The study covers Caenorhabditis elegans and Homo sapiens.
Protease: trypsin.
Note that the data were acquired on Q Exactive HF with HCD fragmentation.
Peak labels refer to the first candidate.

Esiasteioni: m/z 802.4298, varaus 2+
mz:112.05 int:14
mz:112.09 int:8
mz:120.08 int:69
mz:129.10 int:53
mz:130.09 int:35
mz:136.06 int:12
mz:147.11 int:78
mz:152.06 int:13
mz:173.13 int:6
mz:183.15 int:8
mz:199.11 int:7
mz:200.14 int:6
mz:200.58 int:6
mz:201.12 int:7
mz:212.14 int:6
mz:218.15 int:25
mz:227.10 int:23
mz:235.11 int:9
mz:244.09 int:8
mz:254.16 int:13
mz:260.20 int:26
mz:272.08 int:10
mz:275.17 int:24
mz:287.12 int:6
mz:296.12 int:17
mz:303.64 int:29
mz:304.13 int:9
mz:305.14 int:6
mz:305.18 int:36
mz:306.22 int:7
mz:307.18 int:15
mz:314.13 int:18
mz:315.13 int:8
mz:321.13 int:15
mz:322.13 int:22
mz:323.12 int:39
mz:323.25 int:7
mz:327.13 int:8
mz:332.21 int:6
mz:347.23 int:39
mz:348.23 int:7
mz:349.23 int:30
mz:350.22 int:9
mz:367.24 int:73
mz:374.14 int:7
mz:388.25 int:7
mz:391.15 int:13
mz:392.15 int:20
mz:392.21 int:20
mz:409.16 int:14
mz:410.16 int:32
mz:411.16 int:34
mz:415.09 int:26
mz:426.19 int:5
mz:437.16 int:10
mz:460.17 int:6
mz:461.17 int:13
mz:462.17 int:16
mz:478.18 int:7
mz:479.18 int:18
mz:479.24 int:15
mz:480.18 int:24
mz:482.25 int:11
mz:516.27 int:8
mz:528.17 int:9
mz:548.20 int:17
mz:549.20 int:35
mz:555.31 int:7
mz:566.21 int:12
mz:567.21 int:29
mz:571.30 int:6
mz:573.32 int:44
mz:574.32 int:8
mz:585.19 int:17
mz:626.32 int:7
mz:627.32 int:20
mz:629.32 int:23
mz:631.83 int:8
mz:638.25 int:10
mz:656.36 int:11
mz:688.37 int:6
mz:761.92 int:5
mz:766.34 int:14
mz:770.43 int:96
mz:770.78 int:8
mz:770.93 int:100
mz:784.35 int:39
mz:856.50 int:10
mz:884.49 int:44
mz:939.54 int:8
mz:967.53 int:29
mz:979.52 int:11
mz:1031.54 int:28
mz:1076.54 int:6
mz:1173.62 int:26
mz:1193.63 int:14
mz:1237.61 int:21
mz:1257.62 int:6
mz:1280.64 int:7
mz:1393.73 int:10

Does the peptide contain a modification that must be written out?
Yes, the peptide bears oxidation on M9.

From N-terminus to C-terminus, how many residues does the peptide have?
14 amino acid residues.

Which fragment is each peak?
immonium R-17 112.09
y_1-18 129.10
y_1-17 130.09
y_1 147.11
a_2 183.15
y_2 260.20
internal PES-18 296.12
internal PES 314.13
y_3 347.23
b_3-18 349.23
b_3-17 350.22
b_3 367.24
internal M[+15.9949]PES 461.17
b_9^2+ 516.27
y_5-18 555.31
y_5 573.32
b_11^2+ 629.32
y_6-64 656.36
precursor-64^2+ 770.43
precursor-64^2+ isotope 770.93
a_8 856.50
b_8 884.49
b_9-64 967.53
b_9 1031.54
b_11-64 1193.63
y_11 1237.61
b_11 1257.62
y_12 1393.73

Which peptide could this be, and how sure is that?
LPRPPPPEM[+15.9949]PESLK (99%)